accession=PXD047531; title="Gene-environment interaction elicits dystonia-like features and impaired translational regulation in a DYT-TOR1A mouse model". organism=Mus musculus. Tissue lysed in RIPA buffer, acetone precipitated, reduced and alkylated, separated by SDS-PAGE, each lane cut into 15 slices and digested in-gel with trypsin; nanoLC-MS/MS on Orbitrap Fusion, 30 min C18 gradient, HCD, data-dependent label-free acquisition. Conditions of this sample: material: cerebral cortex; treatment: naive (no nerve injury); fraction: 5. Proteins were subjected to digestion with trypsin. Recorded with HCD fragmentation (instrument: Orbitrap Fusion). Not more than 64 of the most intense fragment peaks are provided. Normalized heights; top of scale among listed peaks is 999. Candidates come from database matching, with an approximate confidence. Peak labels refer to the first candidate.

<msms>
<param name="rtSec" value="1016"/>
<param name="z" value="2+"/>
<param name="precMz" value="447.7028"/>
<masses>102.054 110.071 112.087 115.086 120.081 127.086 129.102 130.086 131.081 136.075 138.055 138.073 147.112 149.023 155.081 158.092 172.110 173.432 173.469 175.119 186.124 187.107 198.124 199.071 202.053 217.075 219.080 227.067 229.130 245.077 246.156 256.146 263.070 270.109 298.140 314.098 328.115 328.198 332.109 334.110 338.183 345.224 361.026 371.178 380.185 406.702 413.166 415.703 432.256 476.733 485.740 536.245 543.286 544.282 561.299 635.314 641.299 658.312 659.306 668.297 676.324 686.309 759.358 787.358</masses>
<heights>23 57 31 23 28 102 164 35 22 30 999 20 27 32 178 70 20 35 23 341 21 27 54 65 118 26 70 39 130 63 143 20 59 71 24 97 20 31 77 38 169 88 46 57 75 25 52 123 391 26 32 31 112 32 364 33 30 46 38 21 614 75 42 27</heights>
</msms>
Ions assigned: y(1) +R at 175.119, y(2) +A at 246.156, y(3) +V at 345.224, y(4) +S at 432.256, y(5) +E at 561.299, y(6) +D at 676.324, b(2) +AM(ox) at 219.080, b(3) +D at 334.110, y(1)-NH3 at 158.092, y(2)-NH3 at 229.130, y(3)-NH3 at 328.198, y(5)-H2O at 543.286, y(6)-H2O at 658.312, y(7)-CH4SO at 759.358, b(2)-CH4SO at 155.081, b(3)-CH4SO at 270.109, precursor-CH4SO++ at 415.703, int(SV) at 187.107, int(DE-H2O) at 227.067, int(DE) at 245.077, int(M(ox)D) at 263.070, int(DES-H2O) at 314.098, int(DES) at 332.109, Imm-E at 102.054, Imm-R-NH3 at 112.087
Match: AM(ox)DESVAR
Reliability: 99%
Modifications: oxidation on M2
Elemental formula: C34H59N11O15S
Bond coverage: 6 of 7
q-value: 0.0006
Protein: Retinol dehydrogenase 14 (Rdh14, Q9ERI6)
Protein positions: 313-320
Precursor neutral mass: 893.391 Da